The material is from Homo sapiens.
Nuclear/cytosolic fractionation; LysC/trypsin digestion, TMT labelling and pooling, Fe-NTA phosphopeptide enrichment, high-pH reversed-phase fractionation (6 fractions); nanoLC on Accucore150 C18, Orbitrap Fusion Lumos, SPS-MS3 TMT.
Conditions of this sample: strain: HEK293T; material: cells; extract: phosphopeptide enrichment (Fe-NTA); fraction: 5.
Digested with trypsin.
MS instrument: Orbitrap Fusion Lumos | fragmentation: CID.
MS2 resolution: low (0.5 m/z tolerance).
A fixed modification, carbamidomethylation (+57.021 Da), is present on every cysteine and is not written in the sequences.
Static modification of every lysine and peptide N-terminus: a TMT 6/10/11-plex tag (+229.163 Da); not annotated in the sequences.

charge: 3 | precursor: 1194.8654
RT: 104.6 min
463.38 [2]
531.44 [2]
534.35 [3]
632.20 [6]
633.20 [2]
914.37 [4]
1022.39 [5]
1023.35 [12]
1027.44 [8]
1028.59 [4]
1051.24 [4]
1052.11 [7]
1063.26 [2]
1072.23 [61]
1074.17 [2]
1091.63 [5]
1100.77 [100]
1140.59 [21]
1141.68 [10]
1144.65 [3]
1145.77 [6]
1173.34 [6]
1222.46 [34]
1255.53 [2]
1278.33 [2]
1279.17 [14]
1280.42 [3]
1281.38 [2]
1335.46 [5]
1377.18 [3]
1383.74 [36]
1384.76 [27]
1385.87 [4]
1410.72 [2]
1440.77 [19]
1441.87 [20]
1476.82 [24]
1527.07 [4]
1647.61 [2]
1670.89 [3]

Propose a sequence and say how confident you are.
DGETPGQILGWGPPWDS(ph)AEEEEEDDASK, probability 0.99

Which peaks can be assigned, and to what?
1100.77 = y17²⁺ | 1072.23 = y16²⁺ | 1383.74 = b11 | 1222.46 = y19²⁺ | 1384.76 = b11 13C | 1140.59 = b9 | 1441.87 = b12 13C | 1440.77 = b12 | 1023.35 = y15²⁺ | 1141.68 = b9 13C | 1027.44 = b8 | 1052.11 = b17²⁺ | 632.20 = b4 | 1022.39 = y7 | 1527.07 = y25²⁺ | 1028.59 = b8 13C | 914.37 = b7 | 1144.65 = y18-H3PO4²⁺ | 1280.42 = y9 | 534.35 = y3 | 1647.61 = y12 | 1281.38 = y9 13C | 463.38 = y2 | 633.20 = b4 13C